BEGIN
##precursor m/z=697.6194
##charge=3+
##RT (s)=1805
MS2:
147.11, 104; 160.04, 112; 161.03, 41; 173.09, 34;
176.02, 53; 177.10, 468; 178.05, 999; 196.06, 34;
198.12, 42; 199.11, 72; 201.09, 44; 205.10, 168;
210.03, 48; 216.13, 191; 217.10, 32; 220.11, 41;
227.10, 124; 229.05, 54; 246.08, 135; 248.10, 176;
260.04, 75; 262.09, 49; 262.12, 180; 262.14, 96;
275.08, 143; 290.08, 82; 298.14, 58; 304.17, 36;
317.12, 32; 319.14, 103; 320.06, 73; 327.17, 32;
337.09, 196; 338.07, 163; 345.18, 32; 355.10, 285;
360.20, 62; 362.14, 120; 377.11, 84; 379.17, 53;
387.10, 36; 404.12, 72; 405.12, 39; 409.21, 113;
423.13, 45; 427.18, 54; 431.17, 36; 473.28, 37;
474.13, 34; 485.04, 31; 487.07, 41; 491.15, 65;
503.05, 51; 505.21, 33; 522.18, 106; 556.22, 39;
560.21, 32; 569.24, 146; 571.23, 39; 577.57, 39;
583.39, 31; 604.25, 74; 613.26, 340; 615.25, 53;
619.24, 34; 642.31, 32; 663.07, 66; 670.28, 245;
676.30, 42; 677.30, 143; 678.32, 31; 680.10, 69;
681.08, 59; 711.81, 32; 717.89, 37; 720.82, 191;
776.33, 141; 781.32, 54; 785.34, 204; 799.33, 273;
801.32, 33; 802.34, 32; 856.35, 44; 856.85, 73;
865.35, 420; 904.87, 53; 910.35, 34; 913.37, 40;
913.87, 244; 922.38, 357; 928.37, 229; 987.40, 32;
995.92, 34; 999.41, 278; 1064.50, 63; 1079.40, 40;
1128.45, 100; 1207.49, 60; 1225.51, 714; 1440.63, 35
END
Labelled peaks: 147.11 = y1 +K, 262.14 = y2 +D, 409.21 = y3 +F, 569.24 = y4 +C(+57.02), 670.28 = y5 +T, 799.33 = y6 +E, 928.37 = y7 +E, 999.41 = y8 +A, 1128.45 = y9 +E, 1225.51 = y10 +P, 613.26 = y10++, 677.30 = y11++ +K, 1440.63 = y12 +S, 720.82 = y12++, 785.34 = y13++ +E, 865.35 = y14++ +C(+57.02), 922.38 = y15++ +N, 615.25 = y15+++, 995.92 = y16++ +F, 248.10 = b2 +(+43.01)-GF, 362.14 = b3 +N, 522.18 = b4 +C(+57.02), 781.32 = y6-H2O, 910.35 = y7-H2O, 556.22 = y9-NH3++, 1207.49 = y10-H2O, 604.25 = y10-H2O++, 711.81 = y12-H2O++, 776.33 = y13-H2O++, 856.35 = y14-H2O++, 856.85 = y14-NH3++, 913.37 = y15-H2O++, 913.87 = y15-NH3++, 987.40 = y16-NH3++, 220.11 = a2, 173.09 = EA-CO internal, 198.12 = SK-H2O internal, 199.11 = PE-CO internal, 201.09 = EA internal, 216.13 = SK internal, 227.10 = PE internal, 262.09 = TC(+57.02) internal, 262.12 = FN internal, 275.08 = NC(+57.02) internal, 290.08 = C(+57.02)E internal, 298.14 = PEA internal, 327.17 = ESK-H2O internal, 345.18 = ESK internal, 377.11 = C(+57.02)ES internal, 404.12 = NC(+57.02)E internal, 427.18 = PEAE internal, 491.15 = NC(+57.02)ES internal
Peptide call: (+43.01)-GFNC(+57.02)ESKPEAEETC(+57.02)FDK - highly likely
Elemental formula: C86H127N23O34S2; Theoretical neutral mass: 2089.8357 Da; Share of listed intensity explained: 61%; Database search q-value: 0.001; From protein: Fibronectin (FN1, P02751); Position in protein: 84-100; Species: Homo sapiens; Stretches of unproven order: none

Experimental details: organism=Homo sapiens. Protein cleavage by trypsin. The spectra were recorded with HCD fragmentation.